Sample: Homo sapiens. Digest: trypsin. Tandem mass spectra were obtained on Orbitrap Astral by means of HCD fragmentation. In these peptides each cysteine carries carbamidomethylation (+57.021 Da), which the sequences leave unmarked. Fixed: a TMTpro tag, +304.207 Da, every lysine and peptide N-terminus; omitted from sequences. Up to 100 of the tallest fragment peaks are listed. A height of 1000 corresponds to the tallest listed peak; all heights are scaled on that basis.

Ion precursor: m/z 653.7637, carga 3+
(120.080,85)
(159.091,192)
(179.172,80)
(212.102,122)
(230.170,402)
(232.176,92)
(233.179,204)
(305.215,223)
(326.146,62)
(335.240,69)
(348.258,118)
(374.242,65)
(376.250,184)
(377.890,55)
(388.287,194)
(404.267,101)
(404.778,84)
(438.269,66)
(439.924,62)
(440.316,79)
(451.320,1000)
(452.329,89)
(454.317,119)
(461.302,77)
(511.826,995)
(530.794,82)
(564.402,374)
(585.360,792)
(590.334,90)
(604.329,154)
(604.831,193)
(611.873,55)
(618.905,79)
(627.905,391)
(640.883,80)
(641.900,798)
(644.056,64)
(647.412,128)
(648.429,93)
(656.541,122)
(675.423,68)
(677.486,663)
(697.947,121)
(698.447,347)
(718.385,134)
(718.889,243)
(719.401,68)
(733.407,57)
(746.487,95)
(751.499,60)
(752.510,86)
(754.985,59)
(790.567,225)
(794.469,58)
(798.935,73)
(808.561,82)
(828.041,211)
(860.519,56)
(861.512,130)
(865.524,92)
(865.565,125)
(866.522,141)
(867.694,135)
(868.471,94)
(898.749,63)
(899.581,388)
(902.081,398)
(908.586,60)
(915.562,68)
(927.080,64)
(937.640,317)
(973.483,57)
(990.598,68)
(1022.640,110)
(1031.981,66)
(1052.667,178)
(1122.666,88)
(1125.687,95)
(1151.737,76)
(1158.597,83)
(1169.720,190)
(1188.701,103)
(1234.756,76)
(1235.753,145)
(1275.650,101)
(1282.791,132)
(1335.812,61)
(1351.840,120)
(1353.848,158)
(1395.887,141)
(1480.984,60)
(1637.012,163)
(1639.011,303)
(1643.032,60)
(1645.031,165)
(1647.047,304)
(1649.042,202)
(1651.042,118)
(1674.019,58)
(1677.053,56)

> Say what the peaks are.
y1+ 451.320
b4++ 511.826
b6++ 641.900
b5++ 585.360
y3+ 677.486
y2+ 564.402
b7++ 698.447
y5+ 937.640
y4+ 790.567
whole tag 305.215
b5+ 1169.720
b1+ 376.250
y6+ 1052.667
b7+ 1395.887
b6+ 1282.791
b3++ 454.317
a1+ 348.258
b4+ 1022.640
b8-NH3++ 746.487
F immonium 120.080
b2++ 404.778
b2+ 808.561
y7+ 1151.737
FIL internal 374.242
b8++ 754.985
KVDF internal 794.469

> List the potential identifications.
AKVDFILLK
Probability correct: 0.99

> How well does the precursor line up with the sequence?
From the calculated m/z, 653.7656, an error of -2.9 ppm follows.

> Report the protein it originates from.
Tenascin-R (TNR, Q92752), residues 529 to 537.

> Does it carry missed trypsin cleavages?
1; cleavage was missed after K2.

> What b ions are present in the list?
b1, b2, b3, b4, b5, b6, b7 and b8.